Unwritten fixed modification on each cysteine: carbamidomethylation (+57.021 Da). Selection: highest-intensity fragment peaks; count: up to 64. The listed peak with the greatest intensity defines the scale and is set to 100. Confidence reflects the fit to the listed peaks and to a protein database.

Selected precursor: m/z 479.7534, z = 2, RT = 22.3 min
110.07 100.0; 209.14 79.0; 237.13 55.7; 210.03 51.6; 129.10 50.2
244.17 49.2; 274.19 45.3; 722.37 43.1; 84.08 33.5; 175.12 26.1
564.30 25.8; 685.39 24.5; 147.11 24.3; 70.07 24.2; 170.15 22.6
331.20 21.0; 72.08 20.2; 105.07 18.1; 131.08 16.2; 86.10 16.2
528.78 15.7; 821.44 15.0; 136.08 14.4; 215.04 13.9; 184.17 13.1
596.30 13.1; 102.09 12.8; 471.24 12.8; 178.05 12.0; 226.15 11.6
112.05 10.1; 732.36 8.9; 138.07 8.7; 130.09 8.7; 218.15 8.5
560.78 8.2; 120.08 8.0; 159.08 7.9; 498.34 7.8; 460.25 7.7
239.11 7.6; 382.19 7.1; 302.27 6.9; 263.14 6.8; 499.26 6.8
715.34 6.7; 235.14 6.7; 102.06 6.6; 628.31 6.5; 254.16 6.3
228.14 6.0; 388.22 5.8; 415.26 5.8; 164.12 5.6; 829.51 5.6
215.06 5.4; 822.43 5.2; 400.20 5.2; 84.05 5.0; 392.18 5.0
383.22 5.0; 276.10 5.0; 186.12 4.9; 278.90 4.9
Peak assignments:
m/z 147.11: y1 +K
m/z 244.17: y2 +P
m/z 331.20: y3 +S
m/z 460.25: y4 +E
m/z 722.37: y6 +YV
m/z 821.44: y7 +V
m/z 237.13: b2 +HV
m/z 400.20: b3 +Y
m/z 499.26: b4 +V
m/z 628.31: b5 +E
m/z 715.34: b6 +S
m/z 129.10: y1-H2O
m/z 130.09: y1-NH3
m/z 226.15: y2-H2O
m/z 382.19: b3-H2O
m/z 209.14: a2
m/z 471.24: parent-NH3++
m/z 235.14: int(VY-CO)
m/z 263.14: int(VY)
m/z 392.18: int(YVE)
m/z 70.07: Imm-P
m/z 72.08: Imm-V
m/z 84.05: Imm-E-H2O
m/z 84.08: Imm-K-NH3
m/z 102.06: Imm-E
m/z 110.07: Imm-H
m/z 136.08: Imm-Y
First choice: HVYVESPK
How sure: very high
Alternative assignments: none found
Formula: C44H67N11O13 | Monoisotopic mass: 957.4920 Da | Precursor mass error: +0.3 ppm | Intensity explained: 57% | Backbone bonds with an ion: 7 of 7 | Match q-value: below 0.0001 | Protein match: Coronin (Esi_0099_0034, D8LU94) | Protein positions: 12-19 | Taxon: Ectocarpus siliculosus | Precursor neutral mass: 957.492 Da

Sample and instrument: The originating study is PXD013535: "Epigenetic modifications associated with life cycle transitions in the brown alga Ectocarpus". This one is from Ectocarpus siliculosus. The sample: strain: Ec32; material: histones from isolated nuclei; extract: acid-extracted histones, SDS-PAGE gel band, protease digest. Proteins were digested with trypsin. Spectra were recorded on Q Exactive HF-X using HCD fragmentation.